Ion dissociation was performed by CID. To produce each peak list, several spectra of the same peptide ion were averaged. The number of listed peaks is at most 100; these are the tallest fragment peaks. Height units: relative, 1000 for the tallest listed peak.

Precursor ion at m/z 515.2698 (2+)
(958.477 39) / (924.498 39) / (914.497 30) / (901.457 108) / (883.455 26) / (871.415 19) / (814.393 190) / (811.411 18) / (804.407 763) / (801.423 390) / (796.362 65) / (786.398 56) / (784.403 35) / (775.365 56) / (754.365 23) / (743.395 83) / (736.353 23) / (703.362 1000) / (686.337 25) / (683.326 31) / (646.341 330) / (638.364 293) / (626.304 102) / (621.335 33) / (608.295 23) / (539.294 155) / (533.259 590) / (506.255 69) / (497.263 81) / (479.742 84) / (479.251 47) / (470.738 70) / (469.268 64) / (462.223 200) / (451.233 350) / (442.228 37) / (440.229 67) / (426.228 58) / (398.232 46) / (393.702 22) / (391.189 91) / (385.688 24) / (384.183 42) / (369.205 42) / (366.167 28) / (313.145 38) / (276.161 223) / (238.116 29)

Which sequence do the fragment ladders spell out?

The uncharged mass of the precursor at m/z 515.2698 (2+) is 1028.525 Da.

Here is the y series, read from the C-terminus and starting from water plus a proton (19.018):
y2 276.161: +257.143 = a mass that would fit E + K, or R + T
y3 391.189: +115.028 = D
y4 462.223: +71.034 = A
y5 533.259: +71.036 = A
y6 646.341: +113.082 = L/I
y7 703.362: +57.021 = G
y8 804.407: +101.045 = T
y9 901.457: +97.050 = P
y10 958.477: +57.020 = G
What is left from the last y ion to MH+: 71.06 = A

b series, N-terminal end first, starting from the mass of a proton (1.007):
b? 384.183: +383.176 = a gap (residues unknown)
b? 497.263: +113.080 = L/I
b? 754.365: +257.102 = a mass that would fit A + W, or E + Q
What is left from the last b ion to MH+ less water: 257.16 = a mass that would fit E + K, or R + T

These singly charged ions give only part of the sequence: AGPTGLAAD[257.143]. Any L could be I.

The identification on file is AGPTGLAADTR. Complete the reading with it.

TR weighs 257.149, for the gap of 257.143.
Whole peptide: calculated 1028.525 Da, measured 1028.525.

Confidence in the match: 99%
Interpreted peaks:
* 276.161 = y2
* 313.145 = internal-GPTG
* 366.167 = b5-H2O
* 369.205 = internal-PTGL
* 384.183 = b5
* 391.189 = y3
* 393.702 = y8-H2O^2
* 442.228 = y9-H2O^2
* 451.233 = y9^2
* 462.223 = y4
* 469.268 = a6
* 470.738 = y10-H2O^2
* 479.251 = b6-H2O
* 479.742 = y10^2
* 497.263 = b6
* 506.255 = precursor-H2O^2
* 533.259 = y5
* 646.341 = y6
* 686.337 = y7-NH3
* 703.362 = y7
* 736.353 = b9-H2O
* 754.365 = b9
* 786.398 = y8-H2O
* 804.407 = y8
* 883.455 = y9-H2O
* 901.457 = y9
* 958.477 = y10